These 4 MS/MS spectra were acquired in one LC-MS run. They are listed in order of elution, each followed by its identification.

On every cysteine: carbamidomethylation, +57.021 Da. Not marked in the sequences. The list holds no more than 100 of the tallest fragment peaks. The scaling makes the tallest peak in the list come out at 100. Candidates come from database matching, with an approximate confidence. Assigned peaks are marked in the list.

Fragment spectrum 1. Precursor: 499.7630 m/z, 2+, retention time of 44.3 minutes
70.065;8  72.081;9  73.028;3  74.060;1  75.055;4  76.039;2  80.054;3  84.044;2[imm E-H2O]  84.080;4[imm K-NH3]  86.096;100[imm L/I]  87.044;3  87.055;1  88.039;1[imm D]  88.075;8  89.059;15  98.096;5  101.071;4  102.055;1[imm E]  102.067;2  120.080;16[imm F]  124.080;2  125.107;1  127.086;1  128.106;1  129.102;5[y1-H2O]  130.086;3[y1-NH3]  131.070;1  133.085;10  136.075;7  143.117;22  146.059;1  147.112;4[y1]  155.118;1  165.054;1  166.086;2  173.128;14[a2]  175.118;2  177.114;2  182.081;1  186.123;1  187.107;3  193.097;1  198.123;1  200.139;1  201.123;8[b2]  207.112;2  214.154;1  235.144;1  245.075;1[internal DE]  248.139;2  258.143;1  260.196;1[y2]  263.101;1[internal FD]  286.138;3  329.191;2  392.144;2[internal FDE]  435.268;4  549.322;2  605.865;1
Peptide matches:
1. ISFDEFIK (0.85)
Modifications: none
Bonds covered: 3 of 7
Neutral mass: 997.511 Da

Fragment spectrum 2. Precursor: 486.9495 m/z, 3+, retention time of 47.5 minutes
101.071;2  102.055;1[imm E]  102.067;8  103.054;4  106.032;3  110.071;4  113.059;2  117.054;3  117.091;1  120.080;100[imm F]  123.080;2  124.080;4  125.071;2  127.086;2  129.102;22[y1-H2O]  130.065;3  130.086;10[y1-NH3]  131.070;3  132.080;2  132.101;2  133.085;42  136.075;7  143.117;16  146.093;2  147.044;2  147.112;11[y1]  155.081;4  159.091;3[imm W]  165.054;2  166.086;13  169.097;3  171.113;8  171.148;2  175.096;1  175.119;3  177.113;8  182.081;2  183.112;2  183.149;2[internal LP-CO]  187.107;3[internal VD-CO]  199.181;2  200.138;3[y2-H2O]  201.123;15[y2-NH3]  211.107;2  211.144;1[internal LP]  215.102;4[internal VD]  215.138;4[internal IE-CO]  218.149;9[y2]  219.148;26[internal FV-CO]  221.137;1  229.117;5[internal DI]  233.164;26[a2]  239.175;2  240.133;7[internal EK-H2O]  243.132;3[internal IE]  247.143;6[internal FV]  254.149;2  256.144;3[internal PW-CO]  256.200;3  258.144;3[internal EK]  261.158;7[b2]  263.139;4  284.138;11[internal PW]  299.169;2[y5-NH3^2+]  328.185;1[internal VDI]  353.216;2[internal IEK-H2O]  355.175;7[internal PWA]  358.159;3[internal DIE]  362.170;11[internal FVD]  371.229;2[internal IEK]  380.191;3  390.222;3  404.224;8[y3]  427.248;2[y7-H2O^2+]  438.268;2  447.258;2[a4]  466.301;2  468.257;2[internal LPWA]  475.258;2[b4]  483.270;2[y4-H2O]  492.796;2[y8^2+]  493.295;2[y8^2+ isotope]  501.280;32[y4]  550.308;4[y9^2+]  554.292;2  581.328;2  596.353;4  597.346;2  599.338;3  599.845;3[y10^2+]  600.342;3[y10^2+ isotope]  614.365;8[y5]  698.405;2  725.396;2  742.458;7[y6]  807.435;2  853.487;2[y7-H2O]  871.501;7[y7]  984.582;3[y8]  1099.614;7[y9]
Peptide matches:
1. IFVDIEKLPWAK (0.99)
Modifications: none
Bonds covered: 10 of 11
Neutral mass: 1457.827 Da

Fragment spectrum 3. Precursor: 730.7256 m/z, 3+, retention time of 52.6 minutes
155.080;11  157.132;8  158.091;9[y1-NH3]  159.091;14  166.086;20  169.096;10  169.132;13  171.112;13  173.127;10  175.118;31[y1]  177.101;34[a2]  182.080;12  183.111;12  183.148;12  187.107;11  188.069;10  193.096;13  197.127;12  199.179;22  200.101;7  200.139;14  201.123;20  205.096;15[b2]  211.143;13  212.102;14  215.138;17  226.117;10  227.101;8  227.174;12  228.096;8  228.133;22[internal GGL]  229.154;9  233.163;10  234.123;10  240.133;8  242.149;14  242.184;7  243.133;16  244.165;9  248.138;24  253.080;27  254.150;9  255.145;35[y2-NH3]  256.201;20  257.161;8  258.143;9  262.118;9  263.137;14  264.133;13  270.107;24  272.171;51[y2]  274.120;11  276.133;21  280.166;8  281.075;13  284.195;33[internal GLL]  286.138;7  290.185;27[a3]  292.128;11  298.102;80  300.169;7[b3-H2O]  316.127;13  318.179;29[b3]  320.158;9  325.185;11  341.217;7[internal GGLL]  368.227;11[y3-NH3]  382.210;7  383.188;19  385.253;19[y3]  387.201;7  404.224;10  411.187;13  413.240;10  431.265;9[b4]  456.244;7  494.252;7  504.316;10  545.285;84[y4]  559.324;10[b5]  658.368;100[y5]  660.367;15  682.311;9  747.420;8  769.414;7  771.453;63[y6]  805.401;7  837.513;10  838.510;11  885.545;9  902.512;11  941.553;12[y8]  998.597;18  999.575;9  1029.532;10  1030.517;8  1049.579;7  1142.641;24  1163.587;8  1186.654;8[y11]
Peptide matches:
1. FGLLQGTSAETSGGLLICLPR (0.99)
Modifications: only the fixed ones
Bonds covered: 12 of 20
Neutral mass: 2189.155 Da

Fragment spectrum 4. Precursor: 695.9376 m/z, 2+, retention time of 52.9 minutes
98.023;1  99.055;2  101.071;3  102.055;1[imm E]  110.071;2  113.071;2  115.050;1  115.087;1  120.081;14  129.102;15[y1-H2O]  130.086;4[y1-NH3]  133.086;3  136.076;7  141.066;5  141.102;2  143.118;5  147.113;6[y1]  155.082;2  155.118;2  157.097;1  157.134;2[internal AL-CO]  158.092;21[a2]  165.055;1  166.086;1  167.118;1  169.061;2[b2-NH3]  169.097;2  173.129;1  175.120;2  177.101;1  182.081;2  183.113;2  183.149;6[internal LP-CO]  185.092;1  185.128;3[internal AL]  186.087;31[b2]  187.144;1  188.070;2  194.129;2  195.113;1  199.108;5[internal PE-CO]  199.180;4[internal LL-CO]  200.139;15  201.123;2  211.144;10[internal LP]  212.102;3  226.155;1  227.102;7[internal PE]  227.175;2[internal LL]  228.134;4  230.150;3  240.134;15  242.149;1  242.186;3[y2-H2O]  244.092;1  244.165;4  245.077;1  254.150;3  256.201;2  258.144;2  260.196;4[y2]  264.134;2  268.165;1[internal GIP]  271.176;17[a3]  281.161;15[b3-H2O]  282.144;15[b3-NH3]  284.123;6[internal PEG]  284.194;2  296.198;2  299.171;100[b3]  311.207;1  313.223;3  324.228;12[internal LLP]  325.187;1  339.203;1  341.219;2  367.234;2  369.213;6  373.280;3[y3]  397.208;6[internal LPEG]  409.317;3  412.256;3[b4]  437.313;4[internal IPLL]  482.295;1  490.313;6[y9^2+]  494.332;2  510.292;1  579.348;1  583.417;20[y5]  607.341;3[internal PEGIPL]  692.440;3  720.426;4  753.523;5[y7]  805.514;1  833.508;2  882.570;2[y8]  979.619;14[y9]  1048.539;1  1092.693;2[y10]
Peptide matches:
1. NALLPEGIPLLLK (0.99)
Modifications: none
Bonds covered: 9 of 12
Neutral mass: 1389.861 Da

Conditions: The sample: genotype: wild type. The digestion used trypsin. Fragmentation: HCD.